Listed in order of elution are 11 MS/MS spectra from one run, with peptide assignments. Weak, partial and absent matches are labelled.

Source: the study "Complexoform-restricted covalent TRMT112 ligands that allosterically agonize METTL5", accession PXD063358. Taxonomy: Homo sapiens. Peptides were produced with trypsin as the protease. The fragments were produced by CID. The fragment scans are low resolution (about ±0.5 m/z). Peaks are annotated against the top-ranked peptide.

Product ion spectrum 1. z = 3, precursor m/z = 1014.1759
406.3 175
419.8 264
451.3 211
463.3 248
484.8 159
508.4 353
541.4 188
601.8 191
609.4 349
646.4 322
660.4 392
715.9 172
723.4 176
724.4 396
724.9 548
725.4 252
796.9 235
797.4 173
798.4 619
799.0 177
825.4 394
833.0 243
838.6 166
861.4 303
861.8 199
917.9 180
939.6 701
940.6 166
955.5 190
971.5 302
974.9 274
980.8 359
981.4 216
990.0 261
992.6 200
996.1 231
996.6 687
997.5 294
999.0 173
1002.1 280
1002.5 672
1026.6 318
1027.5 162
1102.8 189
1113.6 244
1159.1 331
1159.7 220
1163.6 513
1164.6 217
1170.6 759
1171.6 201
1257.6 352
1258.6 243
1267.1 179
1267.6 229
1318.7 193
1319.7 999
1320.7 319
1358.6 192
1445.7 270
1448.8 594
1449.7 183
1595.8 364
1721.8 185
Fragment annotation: 406.3 [b1]; 419.8 [b2(2+)]; 451.3 [y1]; 463.3 [b3(2+)]; 508.4 [y2]; 609.4 [y3]; 660.4 [b7(2+)]; 723.4 [y12(2+)]; 724.4 [y4]; 724.9 [b8(2+)]; 796.9 [y13(2+)]; 798.4 [b9(2+)]; 825.4 [y5]; 833.0 [b10-18(2+)]; 838.6 [b2]; 861.4 [y14(2+)]; 939.6 [y6 or y16(2+)]; 955.5 [b13-18(2+)]; 999.0 [b14-18(2+)]; 1026.6 [y7]; 1027.5 [y7 iso1]; 1113.6 [y8]; 1159.1 [b17(2+)]; 1163.6 [b5]; 1164.6 [b5 iso1]; 1170.6 [y9]; 1171.6 [y9 iso1]; 1257.6 [y10]; 1258.6 [y10 iso1]; 1267.1 [b19(2+)]; 1319.7 [b7]; 1320.7 [b7 iso1]; 1358.6 [y11]; 1445.7 [y12]; 1448.8 [b8]; 1449.7 [b8 iso1]; 1595.8 [b9]; 1721.8 [y14]
Potential peptides:
#1 (+304.21)-TK(+304.21)SC(+47.98)SGVEFSTSGSSNTDTGK(+304.21) (fairly high)
Calculated monoisotopic mass: 3039.5124 Da

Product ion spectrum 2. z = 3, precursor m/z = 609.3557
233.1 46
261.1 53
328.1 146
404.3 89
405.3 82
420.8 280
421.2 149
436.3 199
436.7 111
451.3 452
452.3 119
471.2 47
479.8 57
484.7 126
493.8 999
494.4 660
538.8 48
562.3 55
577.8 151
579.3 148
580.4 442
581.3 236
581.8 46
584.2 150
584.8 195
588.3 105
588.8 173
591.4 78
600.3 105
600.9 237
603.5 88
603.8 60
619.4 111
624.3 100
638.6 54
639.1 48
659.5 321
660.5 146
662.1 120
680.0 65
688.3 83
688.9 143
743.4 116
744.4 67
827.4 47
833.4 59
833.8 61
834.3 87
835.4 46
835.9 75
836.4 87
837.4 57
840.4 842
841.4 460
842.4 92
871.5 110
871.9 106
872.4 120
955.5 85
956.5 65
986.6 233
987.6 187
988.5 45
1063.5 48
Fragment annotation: 420.8 [y4(2+)]; 436.3 [b5(2+)]; 451.3 [y1]; 452.3 [y1 iso1]; 493.8 [b6(2+)]; 562.3 [y2-18]; 580.4 [y2]; 584.2 [y7(2+)]; 603.5 [precursor-18(3+)]; 659.5 [b3]; 660.5 [b3 iso1]; 688.3 [b9(2+) or y9-18(2+)]; 743.4 [y3]; 744.4 [y3 iso1]; 840.4 [y4]; 841.4 [y4 iso1]; 871.5 [b5]; 955.5 [y5]; 956.5 [y5 iso1]; 986.6 [b6]; 987.6 [b6 iso1]
Potential peptides:
#1 (+304.21)-KLLPDDPYEK(+304.21) (low)
#2 K(+304.21)LLPDDPYEK(+304.21) (very low)
The peaks do not settle the modification site.

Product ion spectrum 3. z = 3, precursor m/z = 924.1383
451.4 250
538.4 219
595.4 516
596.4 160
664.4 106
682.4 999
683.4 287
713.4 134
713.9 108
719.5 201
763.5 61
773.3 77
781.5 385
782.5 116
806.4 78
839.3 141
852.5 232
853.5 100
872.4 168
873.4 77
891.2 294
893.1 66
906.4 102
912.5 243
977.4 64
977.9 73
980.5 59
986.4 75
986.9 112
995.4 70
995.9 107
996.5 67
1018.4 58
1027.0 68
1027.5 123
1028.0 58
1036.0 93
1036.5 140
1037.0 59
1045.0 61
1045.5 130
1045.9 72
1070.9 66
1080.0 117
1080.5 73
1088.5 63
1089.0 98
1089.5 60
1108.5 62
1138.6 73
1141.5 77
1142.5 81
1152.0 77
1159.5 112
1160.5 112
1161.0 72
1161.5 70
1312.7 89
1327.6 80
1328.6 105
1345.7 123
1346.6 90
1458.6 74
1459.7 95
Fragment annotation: 451.4 [y1]; 538.4 [y2]; 595.4 [y3]; 596.4 [y3 iso1]; 664.4 [y4-18 or b12-18(2+)]; 682.4 [y4]; 683.4 [y4 iso1]; 713.4 [y12(2+)]; 773.3 [b6]; 781.5 [y5]; 782.5 [y5 iso1]; 806.4 [y14(2+)]; 852.5 [y6]; 853.5 [y6 iso1]; 872.4 [b7]; 873.4 [b7 iso1]; 906.4 [y16(2+)]; 980.5 [y7]; 986.4 [b19-18(2+)]; 995.9 [b19(2+)]; 1045.5 [b20(2+)]; 1089.0 [b21(2+)]; 1138.6 [y9]; 1141.5 [b10-18]; 1159.5 [b10]; 1160.5 [b23(2+)]; 1312.7 [y11]; 1327.6 [b12-18]; 1345.7 [b12]; 1346.6 [b12 iso1]; 1458.6 [b13]
Potential peptides:
#1 YEHDDIVSTVSVLSSGTQAVSGSK(+304.21) (high)
Calculated monoisotopic mass: 2769.3993 Da

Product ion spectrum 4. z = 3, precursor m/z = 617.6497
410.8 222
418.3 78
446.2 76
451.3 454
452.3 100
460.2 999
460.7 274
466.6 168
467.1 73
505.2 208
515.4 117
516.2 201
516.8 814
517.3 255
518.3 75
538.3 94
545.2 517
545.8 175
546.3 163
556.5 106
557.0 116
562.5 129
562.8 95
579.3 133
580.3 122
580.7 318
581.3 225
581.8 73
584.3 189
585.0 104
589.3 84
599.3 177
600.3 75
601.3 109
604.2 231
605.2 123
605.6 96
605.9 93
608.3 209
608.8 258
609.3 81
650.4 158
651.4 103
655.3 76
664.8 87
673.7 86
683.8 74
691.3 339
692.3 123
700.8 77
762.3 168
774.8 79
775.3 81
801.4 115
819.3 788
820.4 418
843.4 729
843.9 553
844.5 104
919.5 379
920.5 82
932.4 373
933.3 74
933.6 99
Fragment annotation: 418.3 [b1]; 466.6 [y9(2+)]; 505.2 [y4]; 516.8 [y10(2+)]; 545.2 [b7(2+)]; 580.7 [b8(2+) or y11(2+)]; 604.2 [y5]; 605.2 [y5 iso1]; 673.7 [b10(2+)]; 691.3 [y6]; 762.3 [y7]; 774.8 [b12(2+)]; 819.3 [y8]; 843.4 [b13(2+)]; 919.5 [b5]; 920.5 [b5 iso1]; 932.4 [y9]; 933.3 [y9 iso1]
Potential peptides:
#1 (+304.21)-LNC(+57.02)QVIGASVDSHF (high)
Calculated monoisotopic mass: 1849.9317 Da

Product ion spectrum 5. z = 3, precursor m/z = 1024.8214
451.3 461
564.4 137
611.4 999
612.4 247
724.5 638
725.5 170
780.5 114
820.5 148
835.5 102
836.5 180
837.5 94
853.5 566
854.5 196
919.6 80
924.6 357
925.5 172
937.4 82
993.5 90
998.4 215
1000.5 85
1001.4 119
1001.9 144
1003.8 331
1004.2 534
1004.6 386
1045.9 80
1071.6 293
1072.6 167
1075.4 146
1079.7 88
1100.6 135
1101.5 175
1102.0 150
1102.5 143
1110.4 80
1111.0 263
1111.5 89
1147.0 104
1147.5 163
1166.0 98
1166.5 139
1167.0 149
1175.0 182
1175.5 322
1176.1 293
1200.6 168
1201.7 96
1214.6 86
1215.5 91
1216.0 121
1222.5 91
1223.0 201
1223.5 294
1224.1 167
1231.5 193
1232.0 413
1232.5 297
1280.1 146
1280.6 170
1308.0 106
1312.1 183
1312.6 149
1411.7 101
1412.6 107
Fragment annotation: 451.3 [y1]; 611.4 [y2]; 612.4 [y2 iso1]; 724.5 [y3]; 725.5 [y3 iso1]; 780.5 [b8]; 835.5 [y4-18]; 836.5 [y4-17]; 837.5 [y4-17 iso1]; 853.5 [y4]; 854.5 [y4 iso1]; 924.6 [y5]; 925.5 [y5 iso1]; 1001.4 [b19(2+)]; 1071.6 [y6]; 1072.6 [y6 iso1]; 1101.5 [b21-18(2+)]; 1110.4 [b21(2+)]; 1147.5 [y17(2+)]; 1175.5 [b22(2+)]; 1200.6 [y7]; 1201.7 [y7 iso1]; 1232.0 [b23(2+)]; 1280.6 [b13-18]; 1308.0 [y20(2+)]; 1411.7 [b14]; 1412.6 [b14 iso1]
Potential peptides:
#1 TSAAQAIHPGC(+57.02)GFLSENMEFAELC(+57.02)K(+304.21) (fairly high)
Calculated monoisotopic mass: 3071.4476 Da

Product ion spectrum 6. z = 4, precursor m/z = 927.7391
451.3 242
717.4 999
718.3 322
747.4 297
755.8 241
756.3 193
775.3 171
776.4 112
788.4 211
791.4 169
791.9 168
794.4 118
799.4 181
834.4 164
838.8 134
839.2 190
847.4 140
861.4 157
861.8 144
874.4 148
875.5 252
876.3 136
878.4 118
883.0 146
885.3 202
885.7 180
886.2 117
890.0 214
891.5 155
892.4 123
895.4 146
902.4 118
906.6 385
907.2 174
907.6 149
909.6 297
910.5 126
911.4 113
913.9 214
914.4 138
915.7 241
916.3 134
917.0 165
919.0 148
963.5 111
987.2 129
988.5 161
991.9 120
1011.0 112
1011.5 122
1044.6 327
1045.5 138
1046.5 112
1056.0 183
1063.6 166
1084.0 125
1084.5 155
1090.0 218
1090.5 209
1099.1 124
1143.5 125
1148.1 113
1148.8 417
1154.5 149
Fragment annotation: 717.4 [y7]; 718.3 [y7 iso1]; 747.4 [b4]; 788.4 [y8]; 834.4 [b5]; 875.5 [y9]; 876.3 [y9 iso1]; 963.5 [y21(2+)]; 988.5 [y10]; 1044.6 [b7]; 1045.5 [b7 iso1]; 1063.6 [b19(2+)]; 1084.0 [y24(2+)]; 1099.1 [b20(2+)]
Potential peptides:
#1 (+304.21)-DEVVSPLPSALQGPSGSLSAPPAASVISAPPSSSSR selected as M+1 (fairly high)
Calculated monoisotopic mass: 3705.9386 Da

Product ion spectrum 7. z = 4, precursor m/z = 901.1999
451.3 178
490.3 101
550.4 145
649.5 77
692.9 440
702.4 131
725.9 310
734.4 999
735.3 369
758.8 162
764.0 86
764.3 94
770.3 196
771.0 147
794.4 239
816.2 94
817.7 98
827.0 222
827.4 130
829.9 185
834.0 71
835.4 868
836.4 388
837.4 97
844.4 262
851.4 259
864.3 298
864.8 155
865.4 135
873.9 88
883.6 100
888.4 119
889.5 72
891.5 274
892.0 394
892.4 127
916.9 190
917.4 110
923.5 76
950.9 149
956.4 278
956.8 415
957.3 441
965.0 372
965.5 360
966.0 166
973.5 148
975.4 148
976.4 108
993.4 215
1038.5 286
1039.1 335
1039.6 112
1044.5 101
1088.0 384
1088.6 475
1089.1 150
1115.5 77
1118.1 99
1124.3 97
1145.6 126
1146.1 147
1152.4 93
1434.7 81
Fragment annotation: 490.3 [b3(2+) or y4-18]; 734.4 [y6]; 735.3 [y6 iso1]; 827.0 [b9(2+)]; 835.4 [y7]; 836.4 [y7 iso1]; 888.4 [y8-18]; 892.0 [b10(2+)]; 965.0 [b11(2+)]; 993.4 [y9]; 1039.1 [b12(2+)]; 1088.6 [b13(2+)]; 1146.1 [b14(2+)]; 1434.7 [b20(2+)]
Potential peptides:
#1 (+304.21)-LEK(+304.21)PNEGYLEFFVDC(+57.02)SASATPEFEGR selected as M+1 (fairly high)
Calculated monoisotopic mass: 3599.7739 Da

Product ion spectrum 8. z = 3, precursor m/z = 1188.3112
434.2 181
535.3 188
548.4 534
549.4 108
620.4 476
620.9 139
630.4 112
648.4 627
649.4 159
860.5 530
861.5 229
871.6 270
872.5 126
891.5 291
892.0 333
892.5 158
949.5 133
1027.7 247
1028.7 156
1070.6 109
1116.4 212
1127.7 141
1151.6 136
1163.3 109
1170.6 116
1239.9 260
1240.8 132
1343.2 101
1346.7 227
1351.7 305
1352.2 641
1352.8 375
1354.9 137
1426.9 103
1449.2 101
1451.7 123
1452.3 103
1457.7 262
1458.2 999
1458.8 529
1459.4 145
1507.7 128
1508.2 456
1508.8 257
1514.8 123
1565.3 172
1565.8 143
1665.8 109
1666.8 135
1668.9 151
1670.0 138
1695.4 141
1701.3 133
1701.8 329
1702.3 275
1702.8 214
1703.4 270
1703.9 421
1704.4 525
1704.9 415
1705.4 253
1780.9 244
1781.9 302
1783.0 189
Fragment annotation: 434.2 [b1]; 535.3 [b2]; 548.4 [y2]; 549.4 [y2 iso1]; 620.4 [a3]; 630.4 [b3-18]; 648.4 [b3]; 649.4 [b3 iso1]; 860.5 [b5]; 861.5 [b5 iso1]; 871.6 [y5]; 872.5 [y5 iso1]; 892.0 [y13(2+)]; 949.5 [y14(2+)]; 1027.7 [y6]; 1028.7 [y6 iso1]; 1070.6 [y16(2+)]; 1127.7 [y17(2+)]; 1151.6 [b8]; 1163.3 [y18(2+)]; 1239.9 [y8]; 1240.8 [y8 iso1]; 1346.7 [b22(2+)]; 1352.2 [y22(2+)]; 1354.9 [y9]; 1449.2 [y24-18(2+)]; 1451.7 [b24(2+)]; 1458.2 [y24(2+)]; 1508.2 [b25(2+)]; 1514.8 [y25(2+)]; 1565.3 [y26(2+)]; 1665.8 [b13]; 1666.8 [b13 iso1]; 1670.0 [y12]; 1780.9 [b14]; 1781.9 [b14 iso1]
Potential peptides:
#1 (+304.21)-ETLPDSGFSANIEDIN(+0.98)EADLVRPLLPK(+304.21) (medium)

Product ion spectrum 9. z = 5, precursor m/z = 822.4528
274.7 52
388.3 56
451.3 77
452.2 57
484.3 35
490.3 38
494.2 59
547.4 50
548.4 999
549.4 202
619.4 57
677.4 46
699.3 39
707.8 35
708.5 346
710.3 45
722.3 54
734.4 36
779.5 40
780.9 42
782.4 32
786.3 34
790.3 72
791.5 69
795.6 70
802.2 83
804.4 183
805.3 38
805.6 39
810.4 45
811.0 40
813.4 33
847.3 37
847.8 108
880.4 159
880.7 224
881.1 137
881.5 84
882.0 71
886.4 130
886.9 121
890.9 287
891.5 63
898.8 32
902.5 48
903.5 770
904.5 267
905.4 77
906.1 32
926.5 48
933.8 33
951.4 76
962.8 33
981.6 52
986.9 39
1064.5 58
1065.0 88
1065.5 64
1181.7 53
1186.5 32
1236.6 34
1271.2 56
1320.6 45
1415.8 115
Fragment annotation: 451.3 [y1]; 548.4 [y2]; 549.4 [y2 iso1]; 677.4 [b4]; 734.4 [y4]; 790.3 [b5]; 880.4 [y15(2+)]; 903.5 [b6]
Potential peptides:
#1 (+304.21)-GGEELLPPESTPIPANLSQNLEAAAATQVAVSVPK(+304.21) selected as M+1 (medium)
#2 (+304.21)-GGEELLPPESTPIPANLSQN(+0.98)LEAAAATQVAVSVPK(+304.21) (very low)
#3 (+304.21)-GGEELLPPESTPIPAN(+0.98)LSQNLEAAAATQVAVSVPK(+304.21) (very low)
The extra dalton could be deamidation or an isotope peak.

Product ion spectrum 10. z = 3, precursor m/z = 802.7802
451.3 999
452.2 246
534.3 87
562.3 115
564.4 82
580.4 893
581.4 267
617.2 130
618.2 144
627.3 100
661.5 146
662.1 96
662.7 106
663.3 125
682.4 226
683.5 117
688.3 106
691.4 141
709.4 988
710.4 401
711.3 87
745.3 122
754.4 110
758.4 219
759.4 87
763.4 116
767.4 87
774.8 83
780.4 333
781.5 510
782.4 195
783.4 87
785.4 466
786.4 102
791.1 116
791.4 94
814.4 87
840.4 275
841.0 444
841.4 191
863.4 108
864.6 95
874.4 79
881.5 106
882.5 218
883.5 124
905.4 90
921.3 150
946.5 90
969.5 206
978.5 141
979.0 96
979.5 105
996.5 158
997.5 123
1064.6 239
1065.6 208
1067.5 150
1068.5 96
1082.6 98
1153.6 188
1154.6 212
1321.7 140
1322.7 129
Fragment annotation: 451.3 [y1]; 452.2 [y1 iso1]; 534.3 [y7(2+)]; 562.3 [y2-18]; 580.4 [y2]; 581.4 [y2 iso1]; 627.3 [y9(2+)]; 663.3 [y10(2+)]; 682.4 [b6]; 683.5 [b6 iso1]; 709.4 [y3]; 710.4 [y3 iso1]; 780.4 [y4]; 781.5 [b7]; 782.4 [b7 iso1]; 814.4 [b16(2+)]; 863.4 [y5-18 or y14(2+)]; 881.5 [y5]; 882.5 [b8]; 883.5 [b8 iso1]; 969.5 [b9 or b19-18(2+)]; 979.0 [b19(2+)]; 996.5 [y6]; 997.5 [y6 iso1]; 1064.6 [b10-18]; 1067.5 [y7]; 1068.5 [y7 iso1]; 1082.6 [b10]; 1153.6 [b11]; 1321.7 [b13-18]; 1322.7 [b13-18 iso1]
Potential peptides:
#1 LVLEQVVTSIASVADTAEEK(+304.21) (high)
Calculated monoisotopic mass: 2405.3226 Da

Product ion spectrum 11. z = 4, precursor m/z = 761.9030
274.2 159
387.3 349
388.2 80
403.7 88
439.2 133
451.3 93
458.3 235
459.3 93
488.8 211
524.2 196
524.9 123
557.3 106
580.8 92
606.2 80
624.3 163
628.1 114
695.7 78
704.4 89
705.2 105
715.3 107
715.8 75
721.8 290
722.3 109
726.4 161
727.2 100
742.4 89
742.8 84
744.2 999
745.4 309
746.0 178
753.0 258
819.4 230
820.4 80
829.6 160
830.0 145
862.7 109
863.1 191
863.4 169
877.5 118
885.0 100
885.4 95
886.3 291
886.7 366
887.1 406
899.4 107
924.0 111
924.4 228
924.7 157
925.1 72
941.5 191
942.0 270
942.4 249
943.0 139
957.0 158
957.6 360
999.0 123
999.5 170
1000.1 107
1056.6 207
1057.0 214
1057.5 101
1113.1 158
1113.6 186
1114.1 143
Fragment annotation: 274.2 [y2]; 387.3 [y3]; 388.2 [y3 iso1]; 458.3 [y4]; 459.3 [y4 iso1]; 557.3 [y5]; 704.4 [y6]; 742.4 [y13(2+)]; 819.4 [y7]; 820.4 [y7 iso1]; 877.5 [b6]; 885.0 [b15(2+)]; 941.5 [b16(2+)]; 942.4 [y17(2+)]; 999.0 [y18(2+) or b17(2+)]; 1056.6 [b18(2+)]; 1113.1 [b19(2+)]
Potential peptides:
#1 (+304.21)-DDEAAAVALSSLIHALDDLDM(+15.99)VAIVR selected as M+1 (high)
Calculated monoisotopic mass: 3042.5868 Da